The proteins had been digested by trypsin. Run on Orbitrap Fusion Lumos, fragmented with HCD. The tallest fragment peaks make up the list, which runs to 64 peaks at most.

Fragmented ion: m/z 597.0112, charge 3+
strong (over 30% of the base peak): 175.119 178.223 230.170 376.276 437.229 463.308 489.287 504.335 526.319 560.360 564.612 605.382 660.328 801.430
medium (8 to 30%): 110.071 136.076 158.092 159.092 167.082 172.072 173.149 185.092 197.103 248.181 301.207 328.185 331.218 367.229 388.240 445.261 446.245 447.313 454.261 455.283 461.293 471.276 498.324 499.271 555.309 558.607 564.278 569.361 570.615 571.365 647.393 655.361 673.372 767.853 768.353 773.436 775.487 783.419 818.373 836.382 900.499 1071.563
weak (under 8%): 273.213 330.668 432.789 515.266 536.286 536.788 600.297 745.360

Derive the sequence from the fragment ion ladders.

The precursor m/z of 597.0112 at charge 3+ translates to a neutral mass of 1788.012 Da.

In the y series, reading runs from the C-terminus and begins at water plus a proton (19.018):
y1 376.276: +357.258 = K(+229.16)
y2 447.313: +71.037 = A
y3 504.335: +57.022 = G
y4 605.382: +101.047 = T
y6 775.487: +170.105 = a gap, perhaps A + V, or G + L/I
End of the y ladder to MH+: 1013.53 = an unresolved gap

From the N-terminus, the b series, with one proton (1.007) as its origin:
b1 301.207: +300.200 = A with the terminal +229.16
b2 388.240: +87.033 = S
b3 489.287: +101.047 = T
b5 673.372: +184.085 = a gap, perhaps P + S
b6 801.430: +128.058 = Q
b7 900.499: +99.069 = V
b9 1071.563: +171.064 = a gap, perhaps G + N

Between the cleavages of b 900.499 and y 775.487, by the precursor mass: 114.04 = N
Between the cleavages of b 1071.563 and y 775.487, by the precursor mass: 57.02 = G
Between the cleavages of b 1071.563 and y 605.382, by the precursor mass: 113.08 = L/I

The steps fix [TMT6plex]-AST[gap 184.085]QVNGLTGAK[TMT6plex], where a mass stands for residues that they leave open. Mass does not tell L from I, so L stands for either.

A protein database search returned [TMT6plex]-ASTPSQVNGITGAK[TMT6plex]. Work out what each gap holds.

The gap of 184.085 is PS, calculated 184.085.
The peptide's calculated mass is 1788.015 Da.

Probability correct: 99%
What each peak is: {"230.170": "whole tag", "273.213": "a1", "301.207": "b1", "376.276": "y1", "388.240": "b2", "447.313": "y2", "461.293": "a3", "471.276": "b3-H2O", "489.287": "b3", "504.335": "y3", "605.382": "y4", "655.361": "b5-H2O", "673.372": "b5", "773.436": "a6", "775.487": "y6", "783.419": "b6-H2O", "801.430": "b6", "900.499": "b7", "1071.563": "b9"}